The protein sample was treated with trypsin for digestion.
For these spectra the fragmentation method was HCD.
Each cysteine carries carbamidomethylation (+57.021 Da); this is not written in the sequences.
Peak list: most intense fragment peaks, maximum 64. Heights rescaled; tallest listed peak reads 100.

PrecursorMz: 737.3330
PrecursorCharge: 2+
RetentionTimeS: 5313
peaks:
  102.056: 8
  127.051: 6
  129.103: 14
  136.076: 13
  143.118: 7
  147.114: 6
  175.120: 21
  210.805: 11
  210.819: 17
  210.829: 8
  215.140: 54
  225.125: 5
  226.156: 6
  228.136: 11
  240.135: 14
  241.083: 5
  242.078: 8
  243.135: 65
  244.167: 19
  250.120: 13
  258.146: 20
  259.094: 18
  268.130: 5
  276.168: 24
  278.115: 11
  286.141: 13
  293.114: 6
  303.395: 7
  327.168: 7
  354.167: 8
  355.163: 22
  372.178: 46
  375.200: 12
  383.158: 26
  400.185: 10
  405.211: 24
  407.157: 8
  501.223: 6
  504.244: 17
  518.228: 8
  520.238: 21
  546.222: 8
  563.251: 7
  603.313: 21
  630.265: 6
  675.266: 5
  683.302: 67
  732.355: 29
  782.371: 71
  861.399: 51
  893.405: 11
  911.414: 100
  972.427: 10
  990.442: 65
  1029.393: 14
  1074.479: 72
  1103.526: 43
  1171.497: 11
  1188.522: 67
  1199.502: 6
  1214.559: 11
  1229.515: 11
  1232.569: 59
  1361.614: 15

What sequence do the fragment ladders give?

The precursor at m/z 737.3330 with charge 2+ has a neutral mass of 1472.651 Da.

The y-ion series, read from the C-terminus, with a start of 19.018 (water plus a proton):
y1 175.120: +156.102 = R
y2 276.168: +101.048 = T
y3 405.211: +129.043 = E
y4 520.238: +115.027 = D
y5 683.302: +163.064 = Y
y6 782.371: +99.069 = V
y7 911.414: +129.043 = E
y8 1074.479: +163.065 = Y
y9 1188.522: +114.043 = N
Last y -> MH+ (whole peptide): 285.14 = a gap that fits E + R, or V + W (order open)

The b series is read from the N-terminus and starts from a proton (1.007):
b? 286.141: +285.134 = a gap that fits E + R, or V + W (order open)
b? 400.185: +114.044 = N
b? 563.251: +163.066 = Y

Sequence with mass gaps: <285.134>NYEVYDETR.

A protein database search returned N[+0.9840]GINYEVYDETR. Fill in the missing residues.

N[+0.9840]GI accounts for the 285.134 gap (calc. 285.132).
Whole peptide: calculated 1472.642 Da, measured 1472.651.

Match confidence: probable, 90%
Ion assignments:
  911.414 y7+
  1074.479 y8+
  782.371 y6+
  683.302 y5+
  1188.522 y9+
  383.158 b4-NH3+
  405.211 y3+
  276.168 y2+
  175.120 y1+
  520.238 y4+
  258.146 a3+
  286.141 b3+
  250.120 internal NY-CO
  136.076 immonium Y
  1171.497 y9-NH3+
  278.115 internal NY
  893.405 y7-H2O+
  228.136 internal IN
  400.185 b4+
  102.056 immonium E
  546.222 b5-NH3+
  407.157 internal NYE
  563.251 b5+
  293.114 internal YE
  675.266 b6-NH3+
  268.130 b3-H2O+